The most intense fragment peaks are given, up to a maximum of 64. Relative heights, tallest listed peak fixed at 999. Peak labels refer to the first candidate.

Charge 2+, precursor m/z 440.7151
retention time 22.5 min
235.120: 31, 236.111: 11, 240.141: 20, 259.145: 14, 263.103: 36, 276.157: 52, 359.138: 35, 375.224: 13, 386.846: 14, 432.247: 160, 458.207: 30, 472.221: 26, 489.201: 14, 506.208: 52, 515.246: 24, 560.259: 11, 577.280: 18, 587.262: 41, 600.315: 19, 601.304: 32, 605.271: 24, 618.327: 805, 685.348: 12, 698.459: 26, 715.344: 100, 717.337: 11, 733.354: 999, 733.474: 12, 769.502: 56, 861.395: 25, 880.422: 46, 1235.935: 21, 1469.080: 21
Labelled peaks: y2 = 276.157, y3 = 375.224, y4 = 432.247, y5 = 618.327, y6 = 733.354, b2 = 263.103, b4 = 506.208, b5 = 605.271, y5-H2O = 600.315, y5-NH3 = 601.304, y6-H2O = 715.344, b5-H2O = 587.262, a5 = 577.280, p = 880.422, internal-DWG = 359.138, internal-DWGV = 458.207, internal-WGVE = 472.221
Best match: FDWGVEK
Confidence in the match: 99%
Mods: none | Chemical formula: C42H57N9O12 | Theoretical neutral mass: 879.4127 Da | Protein: Histone-lysine N-methyltransferase (AM587_10011003, W2N658) | Residues: 64-70 | Neutral mass: 879.416 Da | Order not shown by the fragments: E6-K7

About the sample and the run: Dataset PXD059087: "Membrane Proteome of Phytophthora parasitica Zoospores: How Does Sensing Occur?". The sample was obtained from Phytophthora nicotianae. Sample details: material: zoospore flagella membrane fraction; time: zoospore stage; medium: V8 liquid medium, then 2% water agar for 7 days, zoospores released in water; extract: membrane-enriched (Mem-PER), SDS-PAGE gel band in-gel tryptic digest. The proteins had been digested by trypsin. For these measurements the instrument was timsTOF Pro.